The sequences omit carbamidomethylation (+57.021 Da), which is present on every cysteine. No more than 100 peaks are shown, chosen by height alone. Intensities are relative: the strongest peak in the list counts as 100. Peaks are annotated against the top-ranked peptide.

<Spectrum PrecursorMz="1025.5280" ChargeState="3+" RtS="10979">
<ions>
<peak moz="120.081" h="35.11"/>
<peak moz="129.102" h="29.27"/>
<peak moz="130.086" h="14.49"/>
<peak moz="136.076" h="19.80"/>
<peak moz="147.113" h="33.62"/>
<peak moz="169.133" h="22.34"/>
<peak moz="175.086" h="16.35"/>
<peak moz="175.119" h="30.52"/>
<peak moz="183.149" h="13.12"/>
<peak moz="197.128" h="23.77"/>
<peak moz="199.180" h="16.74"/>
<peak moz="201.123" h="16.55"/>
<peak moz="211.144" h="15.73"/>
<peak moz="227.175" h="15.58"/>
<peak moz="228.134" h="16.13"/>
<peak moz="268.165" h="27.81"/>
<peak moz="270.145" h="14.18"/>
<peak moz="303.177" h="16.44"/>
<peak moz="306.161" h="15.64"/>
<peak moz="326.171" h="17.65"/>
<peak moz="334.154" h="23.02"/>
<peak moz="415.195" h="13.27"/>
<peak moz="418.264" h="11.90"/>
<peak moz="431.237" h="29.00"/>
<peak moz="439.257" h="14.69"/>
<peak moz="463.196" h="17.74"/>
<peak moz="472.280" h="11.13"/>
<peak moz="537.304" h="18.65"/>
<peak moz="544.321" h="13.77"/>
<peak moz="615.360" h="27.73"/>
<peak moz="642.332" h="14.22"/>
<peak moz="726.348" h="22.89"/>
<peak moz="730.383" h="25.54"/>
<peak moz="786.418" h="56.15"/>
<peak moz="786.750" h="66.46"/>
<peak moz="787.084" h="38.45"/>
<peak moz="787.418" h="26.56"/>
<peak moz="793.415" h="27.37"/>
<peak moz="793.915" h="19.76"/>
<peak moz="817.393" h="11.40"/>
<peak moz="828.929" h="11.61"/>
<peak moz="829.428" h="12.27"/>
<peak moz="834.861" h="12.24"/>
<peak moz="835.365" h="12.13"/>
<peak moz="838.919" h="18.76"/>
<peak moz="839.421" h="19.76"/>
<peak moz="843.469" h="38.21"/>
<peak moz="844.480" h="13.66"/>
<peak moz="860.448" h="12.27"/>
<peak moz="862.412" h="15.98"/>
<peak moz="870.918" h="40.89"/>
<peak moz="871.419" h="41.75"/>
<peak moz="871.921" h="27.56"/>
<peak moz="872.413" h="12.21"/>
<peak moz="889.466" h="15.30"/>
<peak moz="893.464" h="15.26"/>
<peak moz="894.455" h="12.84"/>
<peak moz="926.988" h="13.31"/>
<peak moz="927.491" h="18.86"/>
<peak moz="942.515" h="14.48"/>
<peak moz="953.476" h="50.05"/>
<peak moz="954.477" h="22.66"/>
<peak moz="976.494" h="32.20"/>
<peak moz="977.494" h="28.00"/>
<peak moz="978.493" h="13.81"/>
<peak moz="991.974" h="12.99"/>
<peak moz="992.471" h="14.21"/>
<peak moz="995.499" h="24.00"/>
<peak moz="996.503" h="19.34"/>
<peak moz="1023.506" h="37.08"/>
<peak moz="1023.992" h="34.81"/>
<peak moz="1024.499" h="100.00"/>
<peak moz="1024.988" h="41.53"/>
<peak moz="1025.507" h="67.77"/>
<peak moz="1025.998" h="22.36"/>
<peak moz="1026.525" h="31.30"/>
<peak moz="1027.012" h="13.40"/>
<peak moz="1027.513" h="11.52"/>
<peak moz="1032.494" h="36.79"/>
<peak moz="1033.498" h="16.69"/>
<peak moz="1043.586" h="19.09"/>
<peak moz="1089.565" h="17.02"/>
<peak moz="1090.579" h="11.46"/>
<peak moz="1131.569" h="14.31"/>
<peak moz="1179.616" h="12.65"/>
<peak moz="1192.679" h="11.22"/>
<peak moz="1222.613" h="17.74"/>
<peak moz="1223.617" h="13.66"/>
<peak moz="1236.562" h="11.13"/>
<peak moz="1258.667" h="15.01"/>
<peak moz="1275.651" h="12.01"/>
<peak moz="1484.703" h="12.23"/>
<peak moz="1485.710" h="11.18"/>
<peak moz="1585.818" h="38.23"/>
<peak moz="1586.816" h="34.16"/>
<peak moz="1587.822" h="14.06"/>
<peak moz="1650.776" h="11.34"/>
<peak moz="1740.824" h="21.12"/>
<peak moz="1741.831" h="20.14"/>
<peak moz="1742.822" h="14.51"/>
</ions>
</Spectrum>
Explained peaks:
- 953.476: b9
- 1585.818: y14
- 843.469: y7
- 1586.816: y14 isotope
- 175.119: y1
- 431.237: y3
- 268.165: int. VPA
- 615.360: y5
- 793.415: y14²⁺
- 730.383: y6
- 954.477: b9 isotope
- 793.915: y14²⁺ isotope
- 1043.586: y9
- 927.491: y17²⁺ isotope
- 537.304: int. PATPVA
- 1222.613: b12
- 303.177: y2
- 228.134: b2
- 1258.667: y11
- 642.332: b6
- 270.145: int. PAT
- 1587.822: y14 2nd isotope
- 544.321: y4
- 1223.617: b12 isotope
- 926.988: y17²⁺
- 829.428: y15²⁺ isotope
- 828.929: y15²⁺
Match: VQPVM[Oxidation]APDVPATPVAPTESQTVLDALQQR
Est. probability: 0.90
Modifications: oxidation on M5; Formula: C133H220N36O45S; Error: -4.3 ppm; Cleavages seen: 15 of 28; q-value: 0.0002; Source protein: Coiled-coil and C2 domain-containing protein 1B (CC2D1B, Q5T0F9); Residues: 363-391; Species: Homo sapiens; Neutral mass: 3073.562 Da; Order not fixed by the main ion series: V1-Q2, P3-A6, P7-V9, P10-T12, P13-V14, P16-E18, S19-Q20, T21-V22

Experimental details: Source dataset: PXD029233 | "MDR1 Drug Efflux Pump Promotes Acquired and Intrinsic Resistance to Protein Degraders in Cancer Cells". organism=Homo sapiens. Sample conditions: strain: SUM159; material: cancer cells; resistance: MZ1-resistant; extract: total proteome. enzyme=trypsin. Ions fragmented via HCD.